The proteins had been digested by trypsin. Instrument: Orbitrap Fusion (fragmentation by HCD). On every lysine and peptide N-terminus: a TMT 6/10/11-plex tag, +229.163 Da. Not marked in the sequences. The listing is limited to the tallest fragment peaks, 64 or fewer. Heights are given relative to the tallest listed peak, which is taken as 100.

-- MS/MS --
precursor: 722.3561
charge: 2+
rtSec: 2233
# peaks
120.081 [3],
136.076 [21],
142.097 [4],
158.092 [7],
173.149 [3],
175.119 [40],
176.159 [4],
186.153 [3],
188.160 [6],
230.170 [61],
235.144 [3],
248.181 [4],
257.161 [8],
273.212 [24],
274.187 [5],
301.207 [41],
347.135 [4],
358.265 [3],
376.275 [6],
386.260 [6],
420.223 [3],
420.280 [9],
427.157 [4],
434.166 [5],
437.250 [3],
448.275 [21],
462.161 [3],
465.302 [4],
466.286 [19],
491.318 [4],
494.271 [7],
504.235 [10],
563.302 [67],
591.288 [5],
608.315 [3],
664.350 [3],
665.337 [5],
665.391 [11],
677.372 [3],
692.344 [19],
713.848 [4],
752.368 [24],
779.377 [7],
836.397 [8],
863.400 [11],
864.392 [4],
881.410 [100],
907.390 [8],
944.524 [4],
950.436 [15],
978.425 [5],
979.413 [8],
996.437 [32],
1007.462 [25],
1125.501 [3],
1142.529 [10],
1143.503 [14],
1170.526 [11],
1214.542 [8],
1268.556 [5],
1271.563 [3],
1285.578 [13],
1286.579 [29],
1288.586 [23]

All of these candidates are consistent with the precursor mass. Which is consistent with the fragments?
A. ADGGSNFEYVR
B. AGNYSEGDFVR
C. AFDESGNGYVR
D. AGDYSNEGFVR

C, peptide AFDESGNGYVR.

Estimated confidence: 99%
Interpreted peaks: 120.081 is Imm-F, 136.076 is Imm-Y, 158.092 is y1-NH3, 175.119 is y1, 230.170 is whole tag, 257.161 is y2-NH3, 273.212 is a1, 274.187 is y2, 301.207 is b1, 420.223 is y3-NH3, 420.280 is a2, 437.250 is y3, 448.275 is b2, 494.271 is y4, 563.302 is b3, 591.288 is y5-NH3, 608.315 is y5, 664.350 is a4, 665.337 is y6, 692.344 is b4, 713.848 is precursor-NH3^2, 752.368 is y7, 779.377 is b5, 836.397 is b6, 863.400 is y8-H2O, 881.410 is y8, 950.436 is b7, 978.425 is y9-H2O, 979.413 is y9-NH3, 996.437 is y9, 1007.462 is b8, 1125.501 is y10-H2O, 1142.529 is a9, 1143.503 is y10, 1170.526 is b9